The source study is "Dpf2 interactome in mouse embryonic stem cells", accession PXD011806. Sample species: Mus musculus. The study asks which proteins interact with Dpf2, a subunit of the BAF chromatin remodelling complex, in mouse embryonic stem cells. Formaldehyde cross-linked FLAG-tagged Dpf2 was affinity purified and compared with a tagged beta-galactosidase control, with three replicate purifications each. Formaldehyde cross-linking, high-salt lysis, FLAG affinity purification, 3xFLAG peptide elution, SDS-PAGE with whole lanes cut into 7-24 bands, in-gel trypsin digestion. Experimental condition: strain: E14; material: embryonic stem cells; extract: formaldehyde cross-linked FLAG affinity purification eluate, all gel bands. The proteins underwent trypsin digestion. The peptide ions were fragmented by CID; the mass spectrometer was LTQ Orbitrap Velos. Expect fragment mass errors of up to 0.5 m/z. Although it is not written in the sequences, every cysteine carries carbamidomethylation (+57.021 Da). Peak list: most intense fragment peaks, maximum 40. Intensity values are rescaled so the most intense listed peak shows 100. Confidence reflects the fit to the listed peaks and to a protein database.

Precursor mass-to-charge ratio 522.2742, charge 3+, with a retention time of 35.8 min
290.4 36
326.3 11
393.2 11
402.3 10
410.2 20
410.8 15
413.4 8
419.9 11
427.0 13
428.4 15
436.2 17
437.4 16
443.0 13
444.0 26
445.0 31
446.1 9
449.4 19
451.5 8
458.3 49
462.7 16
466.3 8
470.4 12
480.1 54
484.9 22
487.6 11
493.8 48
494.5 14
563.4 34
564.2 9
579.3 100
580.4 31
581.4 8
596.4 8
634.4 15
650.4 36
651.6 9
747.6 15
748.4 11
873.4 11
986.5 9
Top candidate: MQKEITALAPSTM[Oxidation]K (0.25); or MQKEITALAP[Oxidation]STMK (0.15); or something else (0.60)
The site of the modification is ambiguous.
Measured neutral mass: 1563.801 Da
Explained peaks for the first candidate: 290.4 -> y5^2, 436.2 -> y12^3, 449.4 -> b8-H2O^2, 458.3 -> b8^2, 484.9 -> b9-H2O^2, 493.8 -> b9^2, 579.3 -> y5, 580.4 -> y5 13C, 650.4 -> y6, 986.5 -> b9